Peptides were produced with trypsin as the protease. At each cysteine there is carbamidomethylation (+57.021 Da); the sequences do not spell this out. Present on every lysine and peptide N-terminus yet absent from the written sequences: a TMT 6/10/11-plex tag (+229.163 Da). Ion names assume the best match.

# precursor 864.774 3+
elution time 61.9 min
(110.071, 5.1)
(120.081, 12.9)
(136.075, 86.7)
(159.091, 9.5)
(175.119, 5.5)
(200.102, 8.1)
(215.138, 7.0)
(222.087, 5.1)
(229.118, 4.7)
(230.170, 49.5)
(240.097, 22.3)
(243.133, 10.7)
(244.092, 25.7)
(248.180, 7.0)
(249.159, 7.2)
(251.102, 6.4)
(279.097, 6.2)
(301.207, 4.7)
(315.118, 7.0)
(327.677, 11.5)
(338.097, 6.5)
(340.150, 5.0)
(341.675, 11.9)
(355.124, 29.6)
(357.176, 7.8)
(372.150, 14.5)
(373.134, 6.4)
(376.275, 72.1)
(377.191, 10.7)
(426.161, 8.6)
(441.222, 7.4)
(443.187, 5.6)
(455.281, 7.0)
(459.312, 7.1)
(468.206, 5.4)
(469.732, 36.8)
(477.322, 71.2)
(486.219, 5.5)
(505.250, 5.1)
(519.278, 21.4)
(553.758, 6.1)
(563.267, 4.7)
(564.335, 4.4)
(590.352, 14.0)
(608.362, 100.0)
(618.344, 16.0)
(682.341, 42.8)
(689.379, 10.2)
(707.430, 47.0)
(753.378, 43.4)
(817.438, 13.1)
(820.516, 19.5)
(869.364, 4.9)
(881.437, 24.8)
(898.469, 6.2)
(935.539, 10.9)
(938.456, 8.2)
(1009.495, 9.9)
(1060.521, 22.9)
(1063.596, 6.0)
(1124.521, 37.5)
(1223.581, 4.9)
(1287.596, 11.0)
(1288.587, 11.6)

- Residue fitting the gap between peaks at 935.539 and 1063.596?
  It works out to 128.057, which fits glutamine (Q) (residue mass 128.059).

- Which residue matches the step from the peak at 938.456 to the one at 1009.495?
  Delta = 71.039; match: alanine (A) (residue mass 71.037).

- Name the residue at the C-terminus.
  Lysine, K.

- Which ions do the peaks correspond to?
  y1+ = 376.275, y2+ = 477.322, y3+ = 608.362, y4+ = 707.430, y5+ = 820.516, y6+ = 935.539, y7+ = 1063.596, b1+ = 301.207, b3+ = 519.278, b4+ = 682.341, b5+ = 753.378, b6+ = 881.437, b7+ = 938.456, b8+ = 1009.495, b9+ = 1124.521, b10+ = 1287.596, y2-H2O+ = 459.312, y3-H2O+ = 590.352, b3-CH4SO+ = 455.281, b4-CH4SO+ = 618.344, b5-CH4SO+ = 689.379, b6-CH4SO+ = 817.438, b9-CH4SO+ = 1060.521, b10-CH4SO+ = 1223.581, internal AQ = 200.102, internal LE-CO = 215.138, internal DL = 229.118, internal LE = 243.133, internal QD = 244.092, internal DY-CO = 251.102, internal DY = 279.097, internal EQD-H2O = 355.124, internal QDL = 357.176, internal QGAD = 372.150, internal EQD = 373.134, internal LEQD = 486.219, Y immonium = 136.075, intact tag = 230.170

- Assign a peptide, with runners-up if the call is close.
  AM(+15.99)AYAQGADYLEQDLVMTK
ID confidence: 0.99

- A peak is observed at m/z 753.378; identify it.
  Peak m/z 753.378 -> b5+: the first 5 residues (AMAYA), charge 1+.